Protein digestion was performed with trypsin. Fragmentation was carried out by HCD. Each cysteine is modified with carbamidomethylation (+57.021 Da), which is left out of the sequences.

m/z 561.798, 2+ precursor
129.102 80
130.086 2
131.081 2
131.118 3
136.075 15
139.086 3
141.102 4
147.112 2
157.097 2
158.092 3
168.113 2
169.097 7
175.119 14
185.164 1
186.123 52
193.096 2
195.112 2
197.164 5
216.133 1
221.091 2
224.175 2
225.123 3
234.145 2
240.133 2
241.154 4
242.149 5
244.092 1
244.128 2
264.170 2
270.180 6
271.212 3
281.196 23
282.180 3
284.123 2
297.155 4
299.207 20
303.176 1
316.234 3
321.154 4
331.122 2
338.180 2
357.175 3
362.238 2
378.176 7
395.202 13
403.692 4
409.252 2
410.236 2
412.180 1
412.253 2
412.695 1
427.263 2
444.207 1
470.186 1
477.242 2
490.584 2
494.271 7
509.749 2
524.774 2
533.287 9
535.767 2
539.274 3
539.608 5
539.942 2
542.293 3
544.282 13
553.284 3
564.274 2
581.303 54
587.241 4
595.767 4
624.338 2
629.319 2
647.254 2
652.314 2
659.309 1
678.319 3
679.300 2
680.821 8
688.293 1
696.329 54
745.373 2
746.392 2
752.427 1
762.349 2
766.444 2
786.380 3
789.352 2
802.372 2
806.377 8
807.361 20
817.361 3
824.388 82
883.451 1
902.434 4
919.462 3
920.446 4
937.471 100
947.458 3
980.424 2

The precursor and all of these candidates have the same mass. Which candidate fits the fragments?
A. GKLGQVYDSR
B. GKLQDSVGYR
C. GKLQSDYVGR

Answer B: GKLQDSVGYR.

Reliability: 99%
Annotation: 129.102 VG-CO internal | 136.075 Y immonium | 157.097 VG internal | 158.092 y1-NH3 | 168.113 b2-H2O | 169.097 b2-NH3 | 175.119 y1 | 186.123 b2 | 193.096 GY-CO internal | 221.091 GY internal | 242.149 LQ internal | 244.092 QD internal | 244.128 SVG internal | 271.212 a3 | 281.196 b3-H2O | 282.180 b3-NH3 | 299.207 b3 | 321.154 y2-NH3 | 331.122 QDS internal | 338.180 y2 | 357.175 LQD internal | 378.176 y3-NH3 | 395.202 y3 | 403.692 y7-H2O^2 | 409.252 b4-H2O | 410.236 b4-NH3 | 412.695 y7^2 | 427.263 b4 | 444.207 LQDS internal | 477.242 y4-NH3 | 494.271 y4 | 524.774 y9-NH3^2 | 533.287 y9^2 | 542.293 b5 | 553.284 parent-NH3^2 | 564.274 y5-NH3 | 581.303 y5 | 629.319 b6 | 678.319 y6-H2O | 679.300 y6-NH3 | 696.329 y6 | 806.377 y7-H2O | 807.361 y7-NH3 | 824.388 y7 | 919.462 y8-H2O | 920.446 y8-NH3 | 937.471 y8
Another precursor seems to contribute: KPDM(ox)AEIEKFDKSK (3+, m/z 561.29): 147.112 y1 | 234.145 y2 | 362.238 y3 | 624.338 y5 | 688.293 b6 | 752.427 y6